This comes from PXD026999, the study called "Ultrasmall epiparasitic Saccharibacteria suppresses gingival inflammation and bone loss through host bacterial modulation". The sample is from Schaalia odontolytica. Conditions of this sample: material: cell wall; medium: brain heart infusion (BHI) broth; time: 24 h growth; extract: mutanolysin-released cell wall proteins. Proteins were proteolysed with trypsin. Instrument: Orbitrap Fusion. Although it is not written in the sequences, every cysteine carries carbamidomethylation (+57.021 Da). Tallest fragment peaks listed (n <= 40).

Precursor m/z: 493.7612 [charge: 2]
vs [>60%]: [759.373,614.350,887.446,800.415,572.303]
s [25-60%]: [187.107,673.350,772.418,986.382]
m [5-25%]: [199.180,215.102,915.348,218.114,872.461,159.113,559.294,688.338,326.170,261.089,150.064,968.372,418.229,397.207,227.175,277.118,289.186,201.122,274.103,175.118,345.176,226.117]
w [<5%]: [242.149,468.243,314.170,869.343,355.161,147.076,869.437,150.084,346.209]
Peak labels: y3 +AAK 289.19; y4 +E 418.23; y6 +PV 614.35; y8 +GE 800.42; y9 +S 887.45; b2 +VS 187.11; y2-NH3 201.12; y9-H2O 869.44; b3-H2O 226.12; b4-H2O 355.16; a2 159.11; int SGE 274.10; int EPV 326.17; int PVEA 397.21; int PVEAA 468.24
Leading candidate: VSGEPVEAAK [high, 99%]
Modifications: none | Chemical formula: C42H71N11O16 | Calculated monoisotopic mass: 985.5080 Da | Precursor mass error: -0.2 ppm | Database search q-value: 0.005 | Protein: Large ribosomal subunit protein uL10 (rplJ, A0A0V8S0A6) | Taxon: Schaalia odontolytica | Peptide ends: one end was not made by the enzyme | Stretches of unproven order: G3-E4, P5-V6, A8-K10